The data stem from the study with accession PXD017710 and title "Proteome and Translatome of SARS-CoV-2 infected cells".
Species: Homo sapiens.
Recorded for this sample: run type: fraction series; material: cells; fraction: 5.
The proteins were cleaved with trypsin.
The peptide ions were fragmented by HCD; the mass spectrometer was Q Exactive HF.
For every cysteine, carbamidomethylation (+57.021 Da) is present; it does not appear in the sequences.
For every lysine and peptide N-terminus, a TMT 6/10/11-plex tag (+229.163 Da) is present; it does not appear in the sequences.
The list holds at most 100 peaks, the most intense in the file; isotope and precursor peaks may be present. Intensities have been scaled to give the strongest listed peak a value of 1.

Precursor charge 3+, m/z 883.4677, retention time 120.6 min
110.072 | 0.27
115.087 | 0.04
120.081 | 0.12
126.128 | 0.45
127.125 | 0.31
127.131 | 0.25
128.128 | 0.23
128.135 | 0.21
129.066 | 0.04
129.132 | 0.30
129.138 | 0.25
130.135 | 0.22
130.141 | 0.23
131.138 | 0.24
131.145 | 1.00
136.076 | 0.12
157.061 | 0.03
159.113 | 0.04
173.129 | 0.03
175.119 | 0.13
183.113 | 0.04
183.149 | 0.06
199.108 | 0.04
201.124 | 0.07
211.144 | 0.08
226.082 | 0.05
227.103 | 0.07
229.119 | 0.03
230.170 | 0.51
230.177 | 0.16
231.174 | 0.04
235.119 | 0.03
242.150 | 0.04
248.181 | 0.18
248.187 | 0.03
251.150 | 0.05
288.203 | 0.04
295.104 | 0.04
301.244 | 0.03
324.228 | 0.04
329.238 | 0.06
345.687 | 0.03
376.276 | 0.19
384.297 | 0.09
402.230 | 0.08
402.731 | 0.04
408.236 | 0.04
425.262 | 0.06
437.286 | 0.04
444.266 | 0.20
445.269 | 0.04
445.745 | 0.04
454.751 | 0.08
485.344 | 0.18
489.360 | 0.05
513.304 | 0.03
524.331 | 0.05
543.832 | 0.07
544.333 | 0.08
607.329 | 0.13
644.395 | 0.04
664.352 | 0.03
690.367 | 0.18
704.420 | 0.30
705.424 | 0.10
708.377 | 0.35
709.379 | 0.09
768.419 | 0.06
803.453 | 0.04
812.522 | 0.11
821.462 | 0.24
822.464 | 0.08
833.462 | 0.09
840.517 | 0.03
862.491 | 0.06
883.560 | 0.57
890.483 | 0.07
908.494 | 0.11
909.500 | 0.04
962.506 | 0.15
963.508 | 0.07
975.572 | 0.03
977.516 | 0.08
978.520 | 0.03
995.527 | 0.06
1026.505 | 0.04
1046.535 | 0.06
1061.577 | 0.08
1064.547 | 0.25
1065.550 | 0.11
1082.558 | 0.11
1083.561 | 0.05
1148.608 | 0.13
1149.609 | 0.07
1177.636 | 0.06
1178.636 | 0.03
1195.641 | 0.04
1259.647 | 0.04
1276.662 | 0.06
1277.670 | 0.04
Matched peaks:
tag reporter 131.145
cleaved tag 230.170
tag reporter 126.128
b4+ 708.377
tag reporter 127.125
y6-CH4SO+ 704.420
tag reporter 129.132
imm H 110.072
tag reporter 127.131
b8-H2O+ 1064.547
tag reporter 129.138
tag reporter 131.138
b5+ 821.462
tag reporter 128.128
tag reporter 130.141
tag reporter 130.135
tag reporter 128.135
b2+ 444.266
b4-H2O+ 690.367
y8-CH4SO+ 962.506
b3+ 607.329
y10-CH4SO+ 1148.608
y1+ 175.119
imm Y 136.076
b8+ 1082.558
b6+ 908.494
b8-H2O+ iso1 1065.550
y6-CH4SO+ iso1 705.424
y7-CH4SO+ 833.462
b4+ iso1 709.379
b7-H2O+ 977.516
y9-CH4SO+ 1061.577
b5+ iso1 822.464
y8-CH4SO+ iso1 963.508
b6-H2O+ 890.483
y10-CH4SO+ iso1 1149.609
y6+ 768.419
b1+ 329.238
y3+ 425.262
b9-H2O+ 1177.636
b7+ 995.527
y11-CH4SO+ 1276.662
y4+ 524.331
b8+ iso1 1083.561
b9+ 1195.641
y2+ 288.203
y8+ 1026.505
b5-H2O+ 803.453
cleaved tag iso1 231.174
y11-CH4SO+ iso1 1277.670
y3-NH3+ 408.236
b6+ iso1 909.500
b2+ iso1 445.269
b7-H2O+ iso1 978.520
b9-H2O+ iso1 1178.636
a1+ 301.244
Rank 1: VDYTLSSSLLQSVEEPM(+15.99)VHLR
Probability: 99%
Not ruled out: none
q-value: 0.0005 | Protein: COMM domain-containing protein 4 (COMMD4, Q9H0A8) | Location: 138-158